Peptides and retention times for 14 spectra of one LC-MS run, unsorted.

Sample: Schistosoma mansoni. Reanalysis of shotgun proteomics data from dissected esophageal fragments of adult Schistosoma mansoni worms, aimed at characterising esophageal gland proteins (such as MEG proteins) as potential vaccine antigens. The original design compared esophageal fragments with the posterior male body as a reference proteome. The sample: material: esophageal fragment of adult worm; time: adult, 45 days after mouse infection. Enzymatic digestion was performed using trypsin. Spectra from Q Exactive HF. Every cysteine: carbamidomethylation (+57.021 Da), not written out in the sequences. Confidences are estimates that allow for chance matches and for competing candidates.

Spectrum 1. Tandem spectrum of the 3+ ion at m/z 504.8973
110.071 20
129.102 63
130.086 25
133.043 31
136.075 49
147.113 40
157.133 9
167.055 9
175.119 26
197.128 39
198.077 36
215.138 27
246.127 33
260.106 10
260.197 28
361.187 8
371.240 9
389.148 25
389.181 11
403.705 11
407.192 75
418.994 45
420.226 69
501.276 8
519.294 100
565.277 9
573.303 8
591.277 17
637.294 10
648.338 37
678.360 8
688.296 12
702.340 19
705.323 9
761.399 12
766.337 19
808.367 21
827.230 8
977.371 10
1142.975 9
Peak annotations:
129.102: y1-H2O
130.086: y1-NH3
133.043: imm(C(cam))
136.075: imm(Y)
147.113: y1
260.106: int VC
260.197: y2
389.148: int CEV
389.181: b3-H2O
407.192: b3
420.226: y3
519.294: y4
591.277: b5
648.338: y5
688.296: b6-NH3
705.323: b6
808.367: y6
977.371: b8-NH3
Best hit: KYDPSNCEVCIK
Conf.: 99%
Recorded at 30.8 min

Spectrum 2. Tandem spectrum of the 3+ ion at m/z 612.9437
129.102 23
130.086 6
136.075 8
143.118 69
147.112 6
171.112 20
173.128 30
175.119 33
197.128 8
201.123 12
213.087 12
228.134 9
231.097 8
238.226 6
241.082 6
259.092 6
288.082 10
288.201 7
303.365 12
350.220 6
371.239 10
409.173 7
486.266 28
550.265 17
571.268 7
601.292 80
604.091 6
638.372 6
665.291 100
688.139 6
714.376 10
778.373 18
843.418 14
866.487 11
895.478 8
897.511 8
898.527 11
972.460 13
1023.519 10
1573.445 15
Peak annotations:
143.118: a2
171.112: b2
175.119: y1
213.087: int TE-H2O
228.134: b3
231.097: int TE
241.082: int EE-H2O
259.092: int EE
288.082: int GDD
288.201: y2
371.239: y3-CH4SO
486.266: y4-CH4SO
550.265: y4
571.268: b6
601.292: y5-CH4SO
665.291: y5
714.376: y6-CH4SO
778.373: y6
843.418: y7-CH4SO
972.460: y8-CH4SO
Best hit: GLGDDLTEEEIDDM[Oxidation]IR
Conf.: 99%
Recorded at 60.3 min

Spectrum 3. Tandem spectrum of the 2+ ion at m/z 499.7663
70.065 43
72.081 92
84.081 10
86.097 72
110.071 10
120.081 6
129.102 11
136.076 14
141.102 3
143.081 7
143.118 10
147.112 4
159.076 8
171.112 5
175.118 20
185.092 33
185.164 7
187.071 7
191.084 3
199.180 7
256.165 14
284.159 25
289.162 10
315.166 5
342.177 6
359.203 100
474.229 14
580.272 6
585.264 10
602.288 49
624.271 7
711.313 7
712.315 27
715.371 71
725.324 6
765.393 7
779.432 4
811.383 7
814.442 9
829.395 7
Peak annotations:
70.065: imm(P)
72.081: imm(V)
86.097: imm(L/I)
143.118: int AV-CO
171.112: int AV
175.118: y1
185.092: b2
256.165: a3
284.159: b3
342.177: y3-NH3
359.203: y3
474.229: y4
585.264: y5-NH3
602.288: y5
715.371: y6
814.442: y7
Best hit: [Acetyl]-AAVIQDPSR
Conf.: 99%
Recorded at 45.3 min

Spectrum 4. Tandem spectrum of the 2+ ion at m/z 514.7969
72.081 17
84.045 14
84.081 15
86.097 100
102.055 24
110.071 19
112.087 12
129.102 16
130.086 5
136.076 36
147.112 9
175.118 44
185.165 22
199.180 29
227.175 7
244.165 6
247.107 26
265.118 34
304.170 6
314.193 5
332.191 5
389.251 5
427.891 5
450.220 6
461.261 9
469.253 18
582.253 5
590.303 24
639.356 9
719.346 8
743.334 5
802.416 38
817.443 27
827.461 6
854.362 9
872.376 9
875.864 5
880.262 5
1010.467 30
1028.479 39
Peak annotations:
72.081: imm(V)
84.045: imm(Q-NH3)
84.081: imm(K-NH3)
86.097: imm(L/I)
110.071: imm(H)
129.102: y1-H2O
130.086: y1-NH3
136.076: imm(Y)
147.112: y1
199.180: a2
227.175: b2
332.191: y3
469.253: y4
639.356: y6
802.416: y7
Best hit: IIYAVHGQK
Conf.: 99%
Recorded at 25.0 min

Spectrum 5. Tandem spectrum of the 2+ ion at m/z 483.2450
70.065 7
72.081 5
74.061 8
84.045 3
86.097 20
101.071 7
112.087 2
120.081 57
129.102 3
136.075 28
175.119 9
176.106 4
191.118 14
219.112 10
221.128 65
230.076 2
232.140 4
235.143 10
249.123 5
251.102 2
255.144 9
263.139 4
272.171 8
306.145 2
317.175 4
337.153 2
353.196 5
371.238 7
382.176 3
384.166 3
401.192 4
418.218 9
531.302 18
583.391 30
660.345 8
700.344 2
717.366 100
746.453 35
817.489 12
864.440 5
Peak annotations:
74.061: a1
84.045: imm(E-H2O)
86.097: imm(L/I)
112.087: imm(R-NH3)
120.081: imm(F)
175.119: y1
221.128: a2
232.140: y2
249.123: b2
306.145: b3
401.192: y3-NH3
418.218: y3
531.302: y4
660.345: y5
700.344: y6-NH3
717.366: y6
864.440: y7
Best hit: TFGEIWGR
Conf.: 99%
Likely interfering peptide: FAYVLVPR (2+), giving b2 219.112, y2 272.171, y3 371.238, b3 382.176, y5 583.391, y6 746.453, y7 817.489
Recorded at 53.4 min

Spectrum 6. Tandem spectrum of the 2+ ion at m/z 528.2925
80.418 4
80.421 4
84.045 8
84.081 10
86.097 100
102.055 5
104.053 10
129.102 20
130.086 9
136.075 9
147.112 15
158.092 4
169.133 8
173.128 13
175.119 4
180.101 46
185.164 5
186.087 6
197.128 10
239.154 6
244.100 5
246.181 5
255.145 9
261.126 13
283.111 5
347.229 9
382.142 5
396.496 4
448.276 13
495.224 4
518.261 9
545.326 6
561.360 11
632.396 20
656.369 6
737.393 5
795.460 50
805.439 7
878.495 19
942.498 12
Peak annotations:
84.081: imm(K-NH3)
86.097: imm(L/I)
104.053: imm(M)
129.102: y1-H2O
130.086: y1-NH3
136.075: imm(Y)
147.112: y1
197.128: b2-CH4SO
261.126: b2
347.229: y3
382.142: int M[Oxidation]YA
448.276: y4
495.224: b4
561.360: y5
632.396: y6
795.460: y7
878.495: y8-CH4SO
942.498: y8
Best hit: IM[Oxidation]YAITSIK
Conf.: 99%
Recorded at 43.9 min

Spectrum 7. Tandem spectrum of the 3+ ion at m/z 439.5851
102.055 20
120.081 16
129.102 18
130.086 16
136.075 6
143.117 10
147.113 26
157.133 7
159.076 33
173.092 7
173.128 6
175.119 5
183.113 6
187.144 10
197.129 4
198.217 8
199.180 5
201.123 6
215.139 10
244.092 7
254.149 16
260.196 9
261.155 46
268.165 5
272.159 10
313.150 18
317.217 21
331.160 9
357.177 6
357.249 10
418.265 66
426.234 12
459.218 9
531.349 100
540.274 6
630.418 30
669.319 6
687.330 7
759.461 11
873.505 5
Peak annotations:
102.055: imm(E)
129.102: y1-H2O
130.086: y1-NH3
147.113: y1
159.076: b2
173.092: int AT
187.144: int TL-CO
197.129: int TL-H2O
201.123: y4-NH3++
215.139: int TL
244.092: int NE
254.149: int ITG-H2O
260.196: y2
272.159: int ITG
313.150: b4-H2O
317.217: y3
331.160: b4
357.177: int LNE
418.265: y4
426.234: b5-H2O
531.349: y5
540.274: b6-H2O
630.418: y6
669.319: b7-H2O
687.330: b7
759.461: y7
873.505: y8
Best hit: SAATLNEVITGIK
Conf.: 99%
Recorded at 54.3 min

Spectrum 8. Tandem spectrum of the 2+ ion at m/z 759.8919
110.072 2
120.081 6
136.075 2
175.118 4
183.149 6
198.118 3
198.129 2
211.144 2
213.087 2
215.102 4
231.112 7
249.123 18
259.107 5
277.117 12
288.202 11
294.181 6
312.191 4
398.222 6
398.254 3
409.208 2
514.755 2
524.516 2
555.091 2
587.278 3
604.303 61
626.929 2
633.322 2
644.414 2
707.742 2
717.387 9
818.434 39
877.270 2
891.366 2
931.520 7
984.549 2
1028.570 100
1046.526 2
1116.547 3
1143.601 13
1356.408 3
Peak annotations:
120.081: imm(F)
175.118: y1
183.149: int PI-CO
211.144: int PI
213.087: int DP
215.102: int VD
249.123: a2
259.107: b2-H2O
277.117: b2
294.181: int PIT-H2O
312.191: int PIT
587.278: y6-NH3
604.303: y6
717.387: y7
818.434: y8
931.520: y9
1028.570: y10
1143.601: y11
Best hit: EFVDPITIPSSTGR
Conf.: 99%
Recorded at 59.1 min

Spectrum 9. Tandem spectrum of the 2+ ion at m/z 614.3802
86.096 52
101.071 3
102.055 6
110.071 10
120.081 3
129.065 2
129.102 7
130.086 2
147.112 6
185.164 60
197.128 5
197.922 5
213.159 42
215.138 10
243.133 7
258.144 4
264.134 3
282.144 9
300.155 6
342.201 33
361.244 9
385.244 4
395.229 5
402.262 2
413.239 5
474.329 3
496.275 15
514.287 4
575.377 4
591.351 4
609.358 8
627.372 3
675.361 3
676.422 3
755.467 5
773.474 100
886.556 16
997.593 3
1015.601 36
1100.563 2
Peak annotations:
86.096: imm(L/I)
102.055: imm(E)
129.102: y1-H2O
130.086: y1-NH3
147.112: y1
185.164: a2
197.128: int TI-H2O
213.159: b2
215.138: int TI
243.133: int IE
282.144: int PTT-H2O
300.155: int PTT
342.201: b3
361.244: y3
413.239: int IPTT
474.329: y4
514.287: int PTTIT
575.377: y5
627.372: int PTTITI
676.422: y6
755.467: y7-H2O
773.474: y7
886.556: y8
997.593: y9-H2O
1015.601: y9
Best hit: VIEIPTTITIK
Conf.: 99%
Recorded at 59.3 min

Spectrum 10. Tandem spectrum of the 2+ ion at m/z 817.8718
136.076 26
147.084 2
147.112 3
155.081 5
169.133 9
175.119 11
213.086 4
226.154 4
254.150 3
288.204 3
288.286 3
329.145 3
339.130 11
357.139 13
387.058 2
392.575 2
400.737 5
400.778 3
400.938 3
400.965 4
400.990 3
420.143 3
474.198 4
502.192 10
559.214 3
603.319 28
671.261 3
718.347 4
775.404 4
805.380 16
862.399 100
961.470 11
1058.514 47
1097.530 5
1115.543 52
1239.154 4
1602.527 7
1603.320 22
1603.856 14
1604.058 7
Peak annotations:
136.076: imm(Y)
155.081: int GP
175.119: y1
213.086: b2
254.150: int GPV
288.204: y2
329.145: a4
339.130: b4-H2O
357.139: b4
502.192: b5-H2O
559.214: b6-H2O
603.319: y6
718.347: y7
805.380: y8
862.399: y9
961.470: y10
1058.514: y11
1097.530: y12-H2O
1115.543: y12
Best hit: [Gln->pyro-Glu]-QTGSYGPVGSDSGGNLR
Conf.: 99%
Recorded at 46.4 min

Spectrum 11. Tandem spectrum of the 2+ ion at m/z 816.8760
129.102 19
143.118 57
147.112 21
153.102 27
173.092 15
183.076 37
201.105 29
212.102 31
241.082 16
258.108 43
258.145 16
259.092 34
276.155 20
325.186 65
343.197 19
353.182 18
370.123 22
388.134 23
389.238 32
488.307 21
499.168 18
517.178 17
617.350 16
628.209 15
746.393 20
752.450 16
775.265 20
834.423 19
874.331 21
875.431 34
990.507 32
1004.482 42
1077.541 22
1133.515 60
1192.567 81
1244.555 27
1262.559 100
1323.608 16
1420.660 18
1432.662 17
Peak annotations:
129.102: y1-H2O
147.112: y1
173.092: a2
183.076: b2-H2O
241.082: int EE-H2O
258.108: b3
258.145: y2-H2O
259.092: int EE
276.155: y2
353.182: b4-H2O
370.123: int EEE-H2O
388.134: int EEE
389.238: y3
488.307: y4
517.178: int EEEE
617.350: y5
746.393: y6
875.431: y7
1004.482: y8
1133.515: y9
1244.555: y10-H2O
1262.559: y10
1432.662: y12
Best hit: EAGIEEEEEEVIEK
Conf.: 99%
Recorded at 48.2 min

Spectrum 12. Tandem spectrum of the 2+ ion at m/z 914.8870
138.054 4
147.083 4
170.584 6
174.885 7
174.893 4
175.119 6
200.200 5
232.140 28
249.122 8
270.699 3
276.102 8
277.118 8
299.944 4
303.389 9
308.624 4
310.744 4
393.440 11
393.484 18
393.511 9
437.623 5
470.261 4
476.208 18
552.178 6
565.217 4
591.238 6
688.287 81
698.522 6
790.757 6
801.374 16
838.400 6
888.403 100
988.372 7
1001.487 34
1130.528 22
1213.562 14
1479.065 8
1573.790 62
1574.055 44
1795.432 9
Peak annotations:
175.119: y1
232.140: y2
249.122: a2
276.102: int M[Oxidation]Q
277.118: b2
476.208: y4
552.178: int EM[Oxidation]QM[Oxidation]
591.238: y5
688.287: y6
801.374: y7
888.403: y8
1001.487: y9
1130.528: y10
1213.562: y11-CH4SO
Best hit: FEM[Oxidation]QM[Oxidation]EISLPDEDGR
Conf.: 99%
Recorded at 49.2 min

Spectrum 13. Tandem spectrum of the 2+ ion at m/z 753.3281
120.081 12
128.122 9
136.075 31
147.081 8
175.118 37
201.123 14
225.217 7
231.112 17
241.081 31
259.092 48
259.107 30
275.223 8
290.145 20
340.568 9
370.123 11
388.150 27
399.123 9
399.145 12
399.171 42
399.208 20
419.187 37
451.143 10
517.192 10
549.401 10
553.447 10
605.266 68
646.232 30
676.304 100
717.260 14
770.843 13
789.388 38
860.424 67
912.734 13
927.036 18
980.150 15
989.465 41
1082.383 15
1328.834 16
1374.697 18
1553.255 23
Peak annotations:
120.081: imm(F)
175.118: y1
231.112: a2
241.081: int EE-H2O
259.092: int EE
259.107: b2
290.145: y2
388.150: b3
419.187: y3
517.192: b4
605.266: y4
646.232: b5
676.304: y5
789.388: y6
860.424: y7
989.465: y8
Best hit: [Gln->pyro-Glu]-QFEEEALAWEDR
Conf.: 99%
Recorded at 76.7 min

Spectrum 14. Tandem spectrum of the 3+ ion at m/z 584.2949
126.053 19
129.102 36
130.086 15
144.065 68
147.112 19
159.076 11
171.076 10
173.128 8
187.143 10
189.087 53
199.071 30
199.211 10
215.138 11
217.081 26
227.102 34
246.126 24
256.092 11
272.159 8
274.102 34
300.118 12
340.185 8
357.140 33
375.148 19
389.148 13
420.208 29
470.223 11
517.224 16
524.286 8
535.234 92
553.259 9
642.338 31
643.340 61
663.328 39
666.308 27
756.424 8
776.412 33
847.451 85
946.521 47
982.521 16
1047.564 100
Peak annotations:
129.102: y1-H2O
130.086: y1-NH3
147.112: y1
159.076: int TG
187.143: int TI-CO
189.087: a2
199.071: b2-H2O
215.138: int TI
217.081: b2
256.092: int TGD-H2O
272.159: int TVA
274.102: int TGD
300.118: b3-H2O
357.140: b4-H2O
375.148: b4
420.208: y4
517.224: y5-H2O
524.286: y10++
535.234: y5
663.328: y6
776.412: y7
847.451: y8
946.521: y9
1047.564: y10
Best hit: DTTGDTITVALKDGSEK
Conf.: 99%
Recorded at 41.7 min